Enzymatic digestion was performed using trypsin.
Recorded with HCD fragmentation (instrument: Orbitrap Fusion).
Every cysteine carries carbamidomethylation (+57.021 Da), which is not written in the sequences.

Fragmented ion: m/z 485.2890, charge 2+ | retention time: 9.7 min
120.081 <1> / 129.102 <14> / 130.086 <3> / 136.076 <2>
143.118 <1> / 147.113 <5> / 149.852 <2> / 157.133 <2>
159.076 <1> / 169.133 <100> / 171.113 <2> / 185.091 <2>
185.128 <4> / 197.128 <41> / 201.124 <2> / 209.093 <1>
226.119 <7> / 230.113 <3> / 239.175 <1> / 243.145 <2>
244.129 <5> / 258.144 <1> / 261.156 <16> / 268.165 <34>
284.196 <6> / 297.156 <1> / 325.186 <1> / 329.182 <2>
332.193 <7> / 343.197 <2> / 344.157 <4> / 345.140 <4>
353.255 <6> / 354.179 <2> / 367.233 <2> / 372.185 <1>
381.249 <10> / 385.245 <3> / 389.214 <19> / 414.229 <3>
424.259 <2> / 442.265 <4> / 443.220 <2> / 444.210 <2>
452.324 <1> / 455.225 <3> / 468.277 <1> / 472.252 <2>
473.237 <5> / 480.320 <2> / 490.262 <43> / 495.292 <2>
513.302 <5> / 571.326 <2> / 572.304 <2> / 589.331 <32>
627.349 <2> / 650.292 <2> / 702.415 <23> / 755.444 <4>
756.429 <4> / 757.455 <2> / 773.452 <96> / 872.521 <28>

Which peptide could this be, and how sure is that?
- PVALVTGANK, probability 99%

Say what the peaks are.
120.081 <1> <?> / 129.102 <14> <y1-H2O+> / 130.086 <3> <y1-NH3+> / 136.076 <2> <?>
143.118 <1> <internal-VA-CO> / 147.113 <5> <y1+> / 149.852 <2> <?> / 157.133 <2> <internal-AL-CO>
159.076 <1> <internal-TG> / 169.133 <100> <a2+> / 171.113 <2> <internal-VA> / 185.091 <2> <?>
185.128 <4> <internal-AL> / 197.128 <41> <b2+> / 201.124 <2> <internal-VT> / 209.093 <1> <?>
226.119 <7> <?> / 230.113 <3> <internal-TGA> / 239.175 <1> <?> / 243.145 <2> <y2-H2O+>
244.129 <5> <y2-NH3+> / 258.144 <1> <internal-VTG> / 261.156 <16> <y2+> / 268.165 <34> <b3+>
284.196 <6> <internal-VAL> / 297.156 <1> <?> / 325.186 <1> <?> / 329.182 <2> <internal-VTGA>
332.193 <7> <y3+> / 343.197 <2> <y7-NH3++> / 344.157 <4> <internal-TGAN> / 345.140 <4> <?>
353.255 <6> <a4+> / 354.179 <2> <?> / 367.233 <2> <?> / 372.185 <1> <y4-NH3+>
381.249 <10> <b4+> / 385.245 <3> <internal-ALVT> / 389.214 <19> <y4+> / 414.229 <3> <?>
424.259 <2> <?> / 442.265 <4> <?> / 443.220 <2> <?> / 444.210 <2> <?>
452.324 <1> <a5+> / 455.225 <3> <?> / 468.277 <1> <?> / 472.252 <2> <y5-H2O+>
473.237 <5> <y5-NH3+> / 480.320 <2> <b5+> / 490.262 <43> <y5+> / 495.292 <2> <?>
513.302 <5> <?> / 571.326 <2> <y6-H2O+> / 572.304 <2> <y6-NH3+> / 589.331 <32> <y6+>
627.349 <2> <?> / 650.292 <2> <?> / 702.415 <23> <y7+> / 755.444 <4> <y8-H2O+>
756.429 <4> <y8-NH3+> / 757.455 <2> <?> / 773.452 <96> <y8+> / 872.521 <28> <y9+>

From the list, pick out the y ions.
y1, y2, y3, y4, y5, y6, y7, y8 and y9.

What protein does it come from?
Carbonyl reductase [NADPH] 1 (Cbr1, P48758), residues 6 to 15.

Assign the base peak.
Peak m/z 169.133 -> a2+: the first 2 residues (PV), charge 1+, minus CO.